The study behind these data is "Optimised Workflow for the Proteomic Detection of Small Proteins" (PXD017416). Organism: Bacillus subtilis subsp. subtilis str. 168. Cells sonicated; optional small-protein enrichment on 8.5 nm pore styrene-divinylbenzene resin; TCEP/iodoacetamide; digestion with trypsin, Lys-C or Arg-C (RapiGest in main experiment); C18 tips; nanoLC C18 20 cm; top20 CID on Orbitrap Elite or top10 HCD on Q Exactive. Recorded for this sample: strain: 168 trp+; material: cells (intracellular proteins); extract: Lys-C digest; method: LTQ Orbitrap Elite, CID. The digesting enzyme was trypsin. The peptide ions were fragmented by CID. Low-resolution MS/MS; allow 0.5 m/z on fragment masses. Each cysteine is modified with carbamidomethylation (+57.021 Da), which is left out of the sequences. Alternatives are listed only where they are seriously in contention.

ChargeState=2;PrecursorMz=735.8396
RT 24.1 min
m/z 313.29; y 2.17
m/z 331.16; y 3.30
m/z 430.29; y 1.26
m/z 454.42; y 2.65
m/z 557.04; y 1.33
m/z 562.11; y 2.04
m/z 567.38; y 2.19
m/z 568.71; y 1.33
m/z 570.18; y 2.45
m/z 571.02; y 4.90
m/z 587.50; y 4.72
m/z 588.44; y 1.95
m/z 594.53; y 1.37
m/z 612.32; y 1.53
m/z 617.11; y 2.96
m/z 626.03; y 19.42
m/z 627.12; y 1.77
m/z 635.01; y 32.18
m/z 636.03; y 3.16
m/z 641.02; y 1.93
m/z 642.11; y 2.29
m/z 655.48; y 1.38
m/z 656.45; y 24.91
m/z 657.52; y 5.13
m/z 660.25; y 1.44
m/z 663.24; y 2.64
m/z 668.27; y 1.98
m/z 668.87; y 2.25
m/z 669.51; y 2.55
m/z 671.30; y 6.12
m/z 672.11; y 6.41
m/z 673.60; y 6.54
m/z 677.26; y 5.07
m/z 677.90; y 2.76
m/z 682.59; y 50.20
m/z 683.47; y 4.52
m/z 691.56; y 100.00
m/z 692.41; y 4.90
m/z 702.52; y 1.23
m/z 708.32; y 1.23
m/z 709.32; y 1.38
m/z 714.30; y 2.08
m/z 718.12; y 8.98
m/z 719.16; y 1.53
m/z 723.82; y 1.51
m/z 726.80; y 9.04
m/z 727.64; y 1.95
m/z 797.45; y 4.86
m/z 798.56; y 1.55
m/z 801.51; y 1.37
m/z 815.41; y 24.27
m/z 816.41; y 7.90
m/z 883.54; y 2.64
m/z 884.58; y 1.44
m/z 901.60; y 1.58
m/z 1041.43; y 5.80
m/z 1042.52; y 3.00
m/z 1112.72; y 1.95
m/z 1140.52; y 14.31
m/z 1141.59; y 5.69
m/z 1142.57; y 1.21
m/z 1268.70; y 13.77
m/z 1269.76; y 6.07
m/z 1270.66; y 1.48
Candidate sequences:
#1 THESDTGSPEVQIA (almost certain)
Modified residues: none
Molecular formula: C60H95N17O26
Mass error: +0.8 ppm
Intensity explained: 76%
Backbone bonds with an ion: 7 of 13
Precursor neutral mass: 1469.665 Da
Stretches of unproven order: T1-D5, G7-S8, P9-E10
Fragment ions:
313.29	y3-H2O
331.16	y3
570.18	b5
626.03	b12-H2O^2
635.01	b12^2
656.45	y6
657.52	y6 13C
671.30	b6
682.59	b13-H2O^2
691.56	b13^2
726.80	precursor-H2O^2
797.45	b8-H2O
798.56	b8-H2O 13C
815.41	b8
816.41	b8 13C
883.54	y9-H2O
884.58	y9-H2O 13C
1041.43	b10
1042.52	b10 13C
1140.52	b11
1141.59	b11 13C
1268.70	b12
1269.76	b12 13C